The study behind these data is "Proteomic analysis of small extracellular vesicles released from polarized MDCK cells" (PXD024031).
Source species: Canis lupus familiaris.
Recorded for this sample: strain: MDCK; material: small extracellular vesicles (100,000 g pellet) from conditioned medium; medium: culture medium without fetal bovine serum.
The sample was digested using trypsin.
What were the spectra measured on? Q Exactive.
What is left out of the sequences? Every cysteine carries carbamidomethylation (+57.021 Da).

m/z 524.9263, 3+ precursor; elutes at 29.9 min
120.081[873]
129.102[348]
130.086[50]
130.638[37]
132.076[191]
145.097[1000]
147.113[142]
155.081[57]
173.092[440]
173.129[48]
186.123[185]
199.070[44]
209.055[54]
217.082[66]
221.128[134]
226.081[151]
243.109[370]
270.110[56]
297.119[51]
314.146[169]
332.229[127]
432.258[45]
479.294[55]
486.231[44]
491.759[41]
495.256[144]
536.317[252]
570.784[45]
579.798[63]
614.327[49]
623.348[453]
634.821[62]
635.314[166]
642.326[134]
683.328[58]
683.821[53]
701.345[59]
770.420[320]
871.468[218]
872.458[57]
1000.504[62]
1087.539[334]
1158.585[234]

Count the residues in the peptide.
Its length is 15 residues.

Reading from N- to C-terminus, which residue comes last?
K (lysine).

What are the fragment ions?
120.081 imm(F) | 129.102 y1-H2O+ | 130.086 y1-NH3+ | 145.097 a2+ | 147.113 y1+ | 155.081 b2-H2O+ | 173.092 b2+ | 186.123 int GK | 199.070 int SE-H2O | 217.082 int SE | 243.109 int NQ | 270.110 b3-NH3+ | 314.146 int ANQ | 332.229 y3+ | 479.294 y4+ | 486.231 b5+ | 491.759 y9-H2O++ | 536.317 y5+ | 570.784 y11-H2O++ | 579.798 y11++ | 623.348 y6+ | 634.821 y12-H2O++ | 635.314 y12-NH3++ | 770.420 y7+ | 871.468 y8+ | 1000.504 y9+ | 1087.539 y10+ | 1158.585 y11+

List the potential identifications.
TANQASETFSGFGKK, probability 0.99